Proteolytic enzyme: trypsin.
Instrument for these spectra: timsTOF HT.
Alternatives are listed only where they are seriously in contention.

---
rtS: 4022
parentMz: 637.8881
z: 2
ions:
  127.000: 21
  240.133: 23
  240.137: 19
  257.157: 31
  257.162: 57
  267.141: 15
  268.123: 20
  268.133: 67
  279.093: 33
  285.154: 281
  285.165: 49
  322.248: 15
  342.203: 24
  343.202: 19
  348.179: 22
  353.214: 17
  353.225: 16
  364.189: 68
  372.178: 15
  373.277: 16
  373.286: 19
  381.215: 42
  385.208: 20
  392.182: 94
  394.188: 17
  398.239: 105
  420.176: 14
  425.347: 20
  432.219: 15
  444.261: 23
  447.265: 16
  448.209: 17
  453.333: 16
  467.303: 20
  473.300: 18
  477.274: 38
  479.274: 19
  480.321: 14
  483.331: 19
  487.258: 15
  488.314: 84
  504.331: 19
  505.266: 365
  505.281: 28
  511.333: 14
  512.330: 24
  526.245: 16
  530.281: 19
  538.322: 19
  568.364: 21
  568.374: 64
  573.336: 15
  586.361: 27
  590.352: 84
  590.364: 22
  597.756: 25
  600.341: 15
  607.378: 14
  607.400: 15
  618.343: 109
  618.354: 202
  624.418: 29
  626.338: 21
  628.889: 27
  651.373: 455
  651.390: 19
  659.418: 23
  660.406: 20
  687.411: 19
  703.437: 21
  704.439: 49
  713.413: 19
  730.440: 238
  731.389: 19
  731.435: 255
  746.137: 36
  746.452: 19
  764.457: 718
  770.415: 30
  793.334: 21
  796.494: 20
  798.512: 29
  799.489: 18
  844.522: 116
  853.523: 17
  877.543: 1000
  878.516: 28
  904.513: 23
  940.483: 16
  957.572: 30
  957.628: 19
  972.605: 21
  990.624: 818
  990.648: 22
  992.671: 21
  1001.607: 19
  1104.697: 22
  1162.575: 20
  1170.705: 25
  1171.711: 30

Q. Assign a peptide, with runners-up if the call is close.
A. NGLLIIYDLIK
Assignment confidence: 99%
Not ruled out: none found

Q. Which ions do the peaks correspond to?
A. 877.543 -> y7 | 990.624 -> y8 | 764.457 -> y6 | 651.373 -> y5 | 505.266 -> internal IIYD | 285.154 -> b3 | 398.239 -> b4 | 392.182 -> internal IYD | 488.314 -> y4 | 268.133 -> b3-NH3 | 257.162 -> a3 | 381.215 -> b4-NH3 | 624.418 -> b6 | 628.889 -> precursor-H2O(2+) | 342.203 -> internal DLI | 972.605 -> y8-H2O | 746.452 -> y6-H2O | 483.331 -> a5 | 373.277 -> y3 | 267.141 -> b3-H2O | 511.333 -> b5 | 607.378 -> b6-NH3

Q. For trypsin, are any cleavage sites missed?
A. No.

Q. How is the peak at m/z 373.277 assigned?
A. That peak, m/z 373.277, is y3: the last 3 residues (LIK), charge 1+.

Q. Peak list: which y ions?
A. y3, y4, y5, y6, y7 and y8.

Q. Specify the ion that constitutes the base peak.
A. Peak m/z 877.543 -> y7: the last 7 residues (IIYDLIK), charge 1+.